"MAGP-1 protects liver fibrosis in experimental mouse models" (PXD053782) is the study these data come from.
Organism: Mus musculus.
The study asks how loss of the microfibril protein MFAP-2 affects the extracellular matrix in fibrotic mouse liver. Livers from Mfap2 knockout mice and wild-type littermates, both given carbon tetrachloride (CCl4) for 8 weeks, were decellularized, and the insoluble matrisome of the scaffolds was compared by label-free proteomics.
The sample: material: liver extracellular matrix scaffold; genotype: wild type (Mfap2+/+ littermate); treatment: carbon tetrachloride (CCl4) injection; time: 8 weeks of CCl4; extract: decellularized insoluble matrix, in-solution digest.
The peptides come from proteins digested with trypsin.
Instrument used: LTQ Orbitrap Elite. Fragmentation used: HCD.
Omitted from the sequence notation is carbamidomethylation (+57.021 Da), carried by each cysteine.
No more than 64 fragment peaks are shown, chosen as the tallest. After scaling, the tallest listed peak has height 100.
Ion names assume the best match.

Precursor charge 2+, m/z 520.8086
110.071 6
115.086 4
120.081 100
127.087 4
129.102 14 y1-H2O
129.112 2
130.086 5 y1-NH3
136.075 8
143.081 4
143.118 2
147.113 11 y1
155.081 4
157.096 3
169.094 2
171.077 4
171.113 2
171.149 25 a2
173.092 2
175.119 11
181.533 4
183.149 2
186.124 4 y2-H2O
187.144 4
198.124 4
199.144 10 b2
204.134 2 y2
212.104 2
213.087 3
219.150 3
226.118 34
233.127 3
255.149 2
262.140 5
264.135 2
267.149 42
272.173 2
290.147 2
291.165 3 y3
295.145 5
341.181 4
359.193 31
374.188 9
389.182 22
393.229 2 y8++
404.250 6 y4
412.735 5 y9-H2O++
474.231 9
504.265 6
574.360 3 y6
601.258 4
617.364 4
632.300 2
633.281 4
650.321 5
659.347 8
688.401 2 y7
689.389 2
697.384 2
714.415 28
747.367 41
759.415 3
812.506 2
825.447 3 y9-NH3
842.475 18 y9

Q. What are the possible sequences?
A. VVGPNGLLSGK
Reliability: 99%
Other possibilities: -

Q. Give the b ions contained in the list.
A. b2.

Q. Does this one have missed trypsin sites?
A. Count: 0.

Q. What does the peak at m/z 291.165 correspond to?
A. That's y3 at m/z 291.165, in other words the last 3 residues (SGK), charge 1+.

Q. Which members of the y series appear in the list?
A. y1, y2, y3, y4, y6, y7, y8 and y9.